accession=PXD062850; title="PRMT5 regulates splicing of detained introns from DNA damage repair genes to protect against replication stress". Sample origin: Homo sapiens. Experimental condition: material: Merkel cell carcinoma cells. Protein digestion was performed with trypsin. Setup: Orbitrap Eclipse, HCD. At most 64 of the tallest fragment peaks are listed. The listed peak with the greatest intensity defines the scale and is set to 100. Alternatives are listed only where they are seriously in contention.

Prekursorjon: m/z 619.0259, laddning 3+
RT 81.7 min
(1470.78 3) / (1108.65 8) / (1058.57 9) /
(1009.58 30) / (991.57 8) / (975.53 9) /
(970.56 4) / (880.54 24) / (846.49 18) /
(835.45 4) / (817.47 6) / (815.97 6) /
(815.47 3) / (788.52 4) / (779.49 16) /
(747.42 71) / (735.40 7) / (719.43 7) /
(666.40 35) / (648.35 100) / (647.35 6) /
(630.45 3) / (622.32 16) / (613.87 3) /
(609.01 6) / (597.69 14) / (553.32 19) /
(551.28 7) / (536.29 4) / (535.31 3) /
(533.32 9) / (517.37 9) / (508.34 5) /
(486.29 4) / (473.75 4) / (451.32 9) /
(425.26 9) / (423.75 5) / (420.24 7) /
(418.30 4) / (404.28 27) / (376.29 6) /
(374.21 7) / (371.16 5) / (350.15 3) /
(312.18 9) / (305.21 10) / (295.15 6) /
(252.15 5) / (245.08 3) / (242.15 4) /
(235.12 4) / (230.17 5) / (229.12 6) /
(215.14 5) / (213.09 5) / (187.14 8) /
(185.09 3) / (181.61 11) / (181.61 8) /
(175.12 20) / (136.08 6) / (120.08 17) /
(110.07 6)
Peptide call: (tmtpro)-VEDVVETLLQLHR (99%)
Modifications: a TMTpro tag on the N-terminus; Elemental formula: C76[13C]7H140N20[15N]2O25; Calculated monoisotopic mass: 1854.0536 Da; Share of listed intensity explained: 69%; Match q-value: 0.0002; Order not shown by the fragments: none
Ions assigned: 175.12 [y_1 +R], 312.18 [y_2 +H], 425.26 [y_3 +L], 553.32 [y_4 +Q], 666.40 [y_5 +L], 779.49 [y_6 +L], 880.54 [y_7 +T], 1009.58 [y_8 +E], 1108.65 [y_9 +V], 404.28 [b_1 +(tmtpro)-V], 533.32 [b_2 +E], 648.35 [b_3 +D], 747.42 [b_4 +V], 846.49 [b_5 +V], 975.53 [b_6 +E], 295.15 [y_2-NH3], 535.31 [y_4-H2O], 536.29 [y_4-NH3], 991.57 [y_8-H2O], 1058.57 [b_7-H2O], 376.29 [a_1], 719.43 [a_4], 187.14 [internal-TL-CO], 215.14 [internal-TL], 229.12 [internal-VE], 242.15 [internal-LQ], 245.08 [internal-ED], 110.07 [immonium H], 305.21 [whole tag]